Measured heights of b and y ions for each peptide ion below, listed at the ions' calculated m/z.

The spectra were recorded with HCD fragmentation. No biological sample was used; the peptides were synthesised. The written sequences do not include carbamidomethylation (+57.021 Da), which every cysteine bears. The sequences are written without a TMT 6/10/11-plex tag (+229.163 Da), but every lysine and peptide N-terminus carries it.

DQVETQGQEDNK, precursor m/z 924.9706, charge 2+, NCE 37
    1504.744|8 = y11
    1376.686|9 = y10
    1359.623|38 = b10
    1277.617|23 = y9
    1244.596|8 = b9
    1148.574|20 = y8
    1115.553|14 = b8
    1047.527|14 = y7
    987.494|12 = b7
    930.473|25 = b6
    919.468|44 = y6
    862.447|8 = y5
    802.414|28 = b5
    734.388|11 = y4
    701.367|55 = b4
    605.346|22 = y3
    572.324|34 = b3
    490.319|100 = y2
    473.256|55 = b2
    376.276|27 = y1
    345.197|62 = b1

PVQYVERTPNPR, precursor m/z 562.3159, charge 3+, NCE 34
    1299.726|7 = b9
    1259.649|4 = y10
    968.527|8 = y8
    945.524|15 = b6
    869.459|4 = y7
    816.482|18 = b5
    740.416|5 = y6
    717.413|56 = b4
    707.388|46 = b10^2
    679.862|8 = y11^2
    650.367|6 = b9^2
    630.328|9 = y10^2
    601.840|9 = b8^2
    584.315|34 = y5
    566.299|13 = y9^2
    554.350|93 = b3
    551.316|23 = b7^2
    483.267|57 = y4
    435.233|6 = y7^2
    426.291|56 = b2
    386.215|6 = y3
    370.712|18 = y6^2
    327.223|4 = b1
    272.172|36 = y2
    175.119|100 = y1

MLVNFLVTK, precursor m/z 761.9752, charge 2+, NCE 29
    950.587|50 = y6
    576.392|50 = y3
    573.363|100 = b3
    477.323|100 = y2
    474.295|50 = b2
    361.211|50 = b1

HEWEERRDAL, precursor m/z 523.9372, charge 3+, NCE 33
    940.436|10 = b5
    811.394|33 = b4
    682.351|6 = b3
    602.291|6 = y9^2
    537.770|58 = y8^2
    496.272|52 = b2
    406.200|7 = b4^2
    380.209|100 = y6^2
    367.229|19 = b1
    341.679|8 = b3^2
    315.688|41 = y5^2
    203.139|3 = y2
    132.102|12 = y1